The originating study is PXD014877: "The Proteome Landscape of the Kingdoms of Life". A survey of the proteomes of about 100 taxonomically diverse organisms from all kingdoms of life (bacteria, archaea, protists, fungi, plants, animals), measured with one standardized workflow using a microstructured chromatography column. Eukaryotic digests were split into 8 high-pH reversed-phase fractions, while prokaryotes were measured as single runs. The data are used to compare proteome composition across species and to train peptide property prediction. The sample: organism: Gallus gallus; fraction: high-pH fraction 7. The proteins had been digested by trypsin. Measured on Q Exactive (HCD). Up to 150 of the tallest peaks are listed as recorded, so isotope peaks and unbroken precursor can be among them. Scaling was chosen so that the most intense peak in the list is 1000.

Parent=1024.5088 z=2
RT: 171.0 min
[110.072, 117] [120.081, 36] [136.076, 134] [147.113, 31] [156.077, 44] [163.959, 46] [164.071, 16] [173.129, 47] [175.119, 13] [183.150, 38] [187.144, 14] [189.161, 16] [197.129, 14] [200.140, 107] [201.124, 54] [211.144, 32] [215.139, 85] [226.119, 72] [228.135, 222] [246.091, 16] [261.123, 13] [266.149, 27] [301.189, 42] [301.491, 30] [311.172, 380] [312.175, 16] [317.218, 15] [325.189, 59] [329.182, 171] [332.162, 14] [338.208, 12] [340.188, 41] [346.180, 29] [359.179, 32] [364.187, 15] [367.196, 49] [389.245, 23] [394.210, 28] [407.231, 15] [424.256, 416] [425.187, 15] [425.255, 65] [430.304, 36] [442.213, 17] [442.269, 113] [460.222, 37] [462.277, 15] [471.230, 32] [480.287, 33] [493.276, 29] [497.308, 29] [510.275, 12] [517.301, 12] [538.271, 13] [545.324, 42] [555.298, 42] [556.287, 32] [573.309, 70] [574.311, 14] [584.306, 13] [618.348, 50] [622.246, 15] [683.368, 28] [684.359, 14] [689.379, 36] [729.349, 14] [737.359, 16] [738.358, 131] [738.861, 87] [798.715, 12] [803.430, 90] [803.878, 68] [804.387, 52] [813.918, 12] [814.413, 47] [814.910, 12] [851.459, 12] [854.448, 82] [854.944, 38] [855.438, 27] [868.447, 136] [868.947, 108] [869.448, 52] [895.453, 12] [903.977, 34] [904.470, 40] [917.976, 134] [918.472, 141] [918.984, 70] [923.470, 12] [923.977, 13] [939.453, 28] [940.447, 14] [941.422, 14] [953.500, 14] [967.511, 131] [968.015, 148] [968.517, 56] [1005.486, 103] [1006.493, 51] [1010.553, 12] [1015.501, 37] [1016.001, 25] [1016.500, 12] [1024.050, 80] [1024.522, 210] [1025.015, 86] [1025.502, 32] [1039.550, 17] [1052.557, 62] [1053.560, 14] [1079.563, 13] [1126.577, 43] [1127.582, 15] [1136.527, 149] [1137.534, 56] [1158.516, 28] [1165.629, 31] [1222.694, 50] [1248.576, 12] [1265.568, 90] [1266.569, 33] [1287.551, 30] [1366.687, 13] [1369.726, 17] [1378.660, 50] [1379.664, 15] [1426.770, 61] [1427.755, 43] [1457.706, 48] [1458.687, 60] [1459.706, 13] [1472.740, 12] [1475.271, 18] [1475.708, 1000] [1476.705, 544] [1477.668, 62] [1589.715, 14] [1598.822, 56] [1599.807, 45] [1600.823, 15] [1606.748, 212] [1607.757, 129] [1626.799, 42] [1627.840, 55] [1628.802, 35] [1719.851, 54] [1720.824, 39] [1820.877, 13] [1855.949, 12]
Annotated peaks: 110.072: H immonium, 1052.557: y9, 1426.770: y13, 1222.694: y11, 545.324: y5, 1015.501: p-H2O++, 430.304: y4, 120.081: F immonium, 147.113: y1, 1016.001: p-H2O++ isotope, 1369.726: y12, 317.218: y3, 622.246: b6, 1053.560: y9 isotope, 923.977: y17++ isotope, 1016.500: p-H2O++ 2nd isotope, 923.470: y17++
Candidates, best first:
  SDTGNFGFGIQEHIDLGIK (tentative)